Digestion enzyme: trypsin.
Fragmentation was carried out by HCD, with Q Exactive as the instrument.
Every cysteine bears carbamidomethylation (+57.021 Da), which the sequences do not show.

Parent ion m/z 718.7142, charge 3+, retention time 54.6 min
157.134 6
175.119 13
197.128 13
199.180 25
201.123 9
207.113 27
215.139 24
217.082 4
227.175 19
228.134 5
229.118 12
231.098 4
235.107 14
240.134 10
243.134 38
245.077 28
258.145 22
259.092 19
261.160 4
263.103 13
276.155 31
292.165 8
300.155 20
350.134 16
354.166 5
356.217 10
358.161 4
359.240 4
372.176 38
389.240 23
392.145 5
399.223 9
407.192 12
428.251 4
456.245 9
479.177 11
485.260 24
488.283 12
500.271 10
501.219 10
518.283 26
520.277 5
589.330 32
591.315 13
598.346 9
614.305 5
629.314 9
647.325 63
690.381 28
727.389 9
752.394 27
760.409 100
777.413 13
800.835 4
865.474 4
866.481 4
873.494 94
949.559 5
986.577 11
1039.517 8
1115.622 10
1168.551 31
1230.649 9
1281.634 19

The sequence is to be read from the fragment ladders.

Precursor neutral mass is 2153.121 Da (m/z 718.7142, charge state 3+).

The y series is read from the C-terminus and starts from water plus a proton (19.018):
y2 276.155: +257.137 = a gap that may be E + K, or R + T (this step gives no order)
y3 389.240: +113.085 = L/I
y4 518.283: +129.043 = E
y5 647.325: +129.042 = E
y6 760.409: +113.084 = L/I
y7 873.494: +113.085 = L/I
y8 986.577: +113.083 = L/I
y9 1115.622: +129.045 = E
y10 1230.649: +115.027 = D
Step from the last y ion to MH+: 923.48 = an unresolved gap

b ladder, starting at 1.007 for a proton, read from the N-terminus:
b2 292.165: +291.158 = a gap that may be K + Y (this step gives no order)
b3 407.192: +115.027 = D
b4 520.277: +113.085 = L/I
b5 591.315: +71.038 = A
b6 690.381: +99.066 = V
b7 777.413: +87.032 = S
b9 1039.517: +262.104 = a gap that may be D + F (this step gives no order)
b10 1168.551: +129.034 = E
b11 1281.634: +113.083 = L/I

Between the cleavages of b 777.413 and y 1230.649, by the precursor mass: 147.07 = F

Together the steps give {291.158}DLAVSFDELLLEEL{257.137}, with each open stretch written as its mass. L stands for leucine or isoleucine, which have the same mass.

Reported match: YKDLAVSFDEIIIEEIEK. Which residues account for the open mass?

291.158 Da is YK, whose residues add up to 291.158.
257.137 Da is EK, whose residues add up to 257.138.
Its calculated mass is 2153.114 Da, and the precursor gives 2153.121.

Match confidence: 99%
Interpreted peaks:
276.155	y2+
389.240	y3+
518.283	y4+
647.325	y5+
760.409	y6+
873.494	y7+
986.577	y8+
1115.622	y9+
1230.649	y10+
292.165	b2+
407.192	b3+
520.277	b4+
591.315	b5+
690.381	b6+
777.413	b7+
1039.517	b9+
1168.551	b10+
1281.634	b11+
258.145	y2-H2O+
500.271	y4-H2O+
629.314	y5-H2O+
865.474	y15-H2O++
199.180	internal II-CO
201.123	internal DL-CO
207.113	internal SF-CO
215.139	internal EI-CO
217.082	internal DE-CO
227.175	internal II
229.118	internal DL
231.098	internal EE-CO
235.107	internal SF
243.134	internal EI
245.077	internal DE
259.092	internal EE
263.103	internal FD
300.155	internal DLA
350.134	internal SFD
354.166	internal IEE-H2O
356.217	internal EII
358.161	internal DEI
372.176	internal IEE
392.145	internal FDE
399.223	internal DLAV
428.251	internal KDLA
479.177	internal SFDE
485.260	internal IIEE
501.219	internal EEIE